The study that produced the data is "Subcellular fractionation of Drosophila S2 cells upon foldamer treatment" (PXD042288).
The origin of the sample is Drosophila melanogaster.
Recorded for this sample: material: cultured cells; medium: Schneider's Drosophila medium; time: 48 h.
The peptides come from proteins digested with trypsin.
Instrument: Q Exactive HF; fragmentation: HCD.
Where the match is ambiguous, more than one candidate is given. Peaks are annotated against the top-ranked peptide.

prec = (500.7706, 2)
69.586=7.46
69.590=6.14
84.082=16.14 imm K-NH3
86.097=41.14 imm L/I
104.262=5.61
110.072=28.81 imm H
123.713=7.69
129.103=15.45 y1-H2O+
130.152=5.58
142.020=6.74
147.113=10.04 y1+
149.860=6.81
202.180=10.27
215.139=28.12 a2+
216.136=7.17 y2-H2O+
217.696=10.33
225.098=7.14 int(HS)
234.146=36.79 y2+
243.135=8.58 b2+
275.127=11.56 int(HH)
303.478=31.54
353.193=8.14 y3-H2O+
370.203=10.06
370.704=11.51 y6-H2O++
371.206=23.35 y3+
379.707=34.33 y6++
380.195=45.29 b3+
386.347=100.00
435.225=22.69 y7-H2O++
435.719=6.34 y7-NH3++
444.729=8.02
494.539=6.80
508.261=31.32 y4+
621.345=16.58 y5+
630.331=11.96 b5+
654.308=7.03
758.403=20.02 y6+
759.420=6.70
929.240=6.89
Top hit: IEHIHHSK
ID confidence: very high, 99%
Modified residues: none | Chemical formula: C44H69N15O12 | Precursor mass error: +1.6 ppm | Explained intensity: 64% | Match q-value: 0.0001 | Organism: Drosophila melanogaster | Residues whose order the peaks leave open: I1-E2